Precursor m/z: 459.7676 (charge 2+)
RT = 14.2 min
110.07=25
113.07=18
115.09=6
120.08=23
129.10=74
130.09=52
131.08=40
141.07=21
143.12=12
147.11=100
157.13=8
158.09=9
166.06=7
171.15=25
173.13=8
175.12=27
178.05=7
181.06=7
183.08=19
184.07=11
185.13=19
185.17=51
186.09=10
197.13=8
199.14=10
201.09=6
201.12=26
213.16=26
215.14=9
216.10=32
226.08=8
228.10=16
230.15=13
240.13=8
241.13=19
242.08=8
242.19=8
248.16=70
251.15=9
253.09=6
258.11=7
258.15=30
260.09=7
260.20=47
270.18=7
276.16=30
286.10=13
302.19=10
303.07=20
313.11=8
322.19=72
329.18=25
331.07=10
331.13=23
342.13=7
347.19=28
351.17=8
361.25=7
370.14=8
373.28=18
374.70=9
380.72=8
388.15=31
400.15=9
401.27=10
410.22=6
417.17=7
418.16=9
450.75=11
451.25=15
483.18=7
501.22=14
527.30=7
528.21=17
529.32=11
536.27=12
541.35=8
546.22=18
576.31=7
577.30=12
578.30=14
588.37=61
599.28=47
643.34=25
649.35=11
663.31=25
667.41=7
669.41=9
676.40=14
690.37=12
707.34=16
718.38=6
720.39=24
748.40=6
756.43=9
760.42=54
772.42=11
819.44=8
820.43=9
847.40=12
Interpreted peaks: y1 at 147.11, y6 at 536.27, y7 at 649.35, y8 at 720.39, b2 at 199.14, b3 at 270.18, b9 at 772.42, y1-H2O at 129.10, y1-NH3 at 130.09, a2 at 171.15, a3 at 242.19, prec-NH3²⁺ at 451.25
Candidate: VVALTGSSGK, probability 90%
Formula: C39H71N11O14 | Theoretical neutral mass: 917.5182 Da | Bonds covered: 4 of 9 | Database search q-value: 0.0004

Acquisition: Protein cleavage by trypsin. These are HCD spectra acquired on Orbitrap Fusion Lumos.